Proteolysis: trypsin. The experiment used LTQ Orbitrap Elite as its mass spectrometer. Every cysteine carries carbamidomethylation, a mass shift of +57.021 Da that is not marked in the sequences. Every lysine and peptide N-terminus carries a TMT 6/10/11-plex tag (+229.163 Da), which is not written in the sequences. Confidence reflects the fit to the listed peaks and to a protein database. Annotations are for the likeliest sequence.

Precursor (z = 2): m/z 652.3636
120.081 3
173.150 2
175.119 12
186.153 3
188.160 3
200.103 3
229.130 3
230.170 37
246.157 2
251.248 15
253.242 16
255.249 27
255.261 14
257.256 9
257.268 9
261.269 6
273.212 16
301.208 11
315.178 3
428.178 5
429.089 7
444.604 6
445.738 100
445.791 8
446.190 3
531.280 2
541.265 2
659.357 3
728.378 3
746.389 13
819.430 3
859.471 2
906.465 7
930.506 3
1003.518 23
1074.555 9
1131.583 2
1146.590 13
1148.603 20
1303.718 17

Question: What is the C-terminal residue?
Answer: R (arginine).

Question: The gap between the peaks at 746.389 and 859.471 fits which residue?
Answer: It works out to 113.082, which fits leucine or isoleucine (L/I) (residue mass 113.084).

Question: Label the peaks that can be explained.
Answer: 175.119 is y1, 229.130 is y2-NH3, 230.170 is whole tag, 246.157 is y2, 273.212 is a1, 301.208 is b1, 446.190 is internal-PSSSS, 659.357 is b5, 728.378 is b6-H2O, 746.389 is b6, 819.430 is y8, 859.471 is b7, 906.465 is y9, 930.506 is b8, 1003.518 is y10, 1303.718 is precursor

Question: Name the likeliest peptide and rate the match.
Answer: APSSSSIAQAR
Posterior probability: 99%

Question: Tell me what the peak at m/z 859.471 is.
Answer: That peak, m/z 859.471, is b7: the first 7 residues (APSSSSI), charge 1+.

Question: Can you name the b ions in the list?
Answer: b1, b5, b6, b7 and b8.

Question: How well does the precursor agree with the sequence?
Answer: The mass error is +2.4 ppm, as the calculated m/z is 652.3620.

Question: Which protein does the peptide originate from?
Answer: Guanine nucleotide-binding protein subunit gamma (A0A3Q2E362), residues 5 to 15.